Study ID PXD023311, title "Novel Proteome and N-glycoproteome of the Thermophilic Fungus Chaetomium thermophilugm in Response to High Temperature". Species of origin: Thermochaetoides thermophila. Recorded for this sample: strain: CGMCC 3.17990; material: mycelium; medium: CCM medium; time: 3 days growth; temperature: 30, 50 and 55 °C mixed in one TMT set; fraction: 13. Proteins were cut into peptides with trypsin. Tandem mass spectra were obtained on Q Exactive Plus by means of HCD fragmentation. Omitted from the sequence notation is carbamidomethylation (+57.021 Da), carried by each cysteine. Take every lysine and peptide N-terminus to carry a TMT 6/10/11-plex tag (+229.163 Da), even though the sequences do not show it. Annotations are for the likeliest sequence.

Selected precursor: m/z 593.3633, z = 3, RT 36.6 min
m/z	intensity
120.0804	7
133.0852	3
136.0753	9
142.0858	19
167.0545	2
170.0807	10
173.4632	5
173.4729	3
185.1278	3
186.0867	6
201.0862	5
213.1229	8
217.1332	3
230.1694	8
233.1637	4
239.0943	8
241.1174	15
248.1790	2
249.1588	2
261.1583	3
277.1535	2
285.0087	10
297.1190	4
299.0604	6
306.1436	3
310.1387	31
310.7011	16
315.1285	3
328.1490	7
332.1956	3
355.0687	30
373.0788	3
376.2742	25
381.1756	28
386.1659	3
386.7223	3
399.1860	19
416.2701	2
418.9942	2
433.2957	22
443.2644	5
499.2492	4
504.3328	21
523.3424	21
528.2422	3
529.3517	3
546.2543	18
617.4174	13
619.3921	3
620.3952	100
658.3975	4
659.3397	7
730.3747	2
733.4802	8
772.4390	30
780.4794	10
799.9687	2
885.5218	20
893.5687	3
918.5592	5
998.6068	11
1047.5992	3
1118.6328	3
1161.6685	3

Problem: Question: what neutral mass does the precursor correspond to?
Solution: By the relation M = (m/z − 1.00728) × 3, M is 1777.068 Da.

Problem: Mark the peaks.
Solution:
* 376.2742 = y1 +K
* 433.2957 = y2 +G
* 504.3328 = y3 +A
* 617.4174 = y4 +L
* 780.4794 = y5 +Y
* 893.5687 = y6 +L
* 416.2701 = b2 +SV
* 529.3517 = b3 +L
* 658.3975 = b4 +E
* 772.4390 = b5 +N
* 885.5218 = b6 +I
* 998.6068 = b7 +L
* 1161.6685 = b8 +Y
* 136.0753 = Y immonium
* 230.1694 = whole tag

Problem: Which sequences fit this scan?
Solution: SVLENILYLAGK
Probability: 0.99

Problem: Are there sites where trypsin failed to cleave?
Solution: Count: 0.

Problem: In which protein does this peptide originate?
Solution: sn-1-specific diacylglycerol lipase (CTHT_0011450, G0S0W2, Chaetomium thermophilum), residues 105 to 116.

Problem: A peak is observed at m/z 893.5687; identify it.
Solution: At m/z 893.5687 the ion is y6, which denotes the last 6 residues (LYLAGK), charge 1+.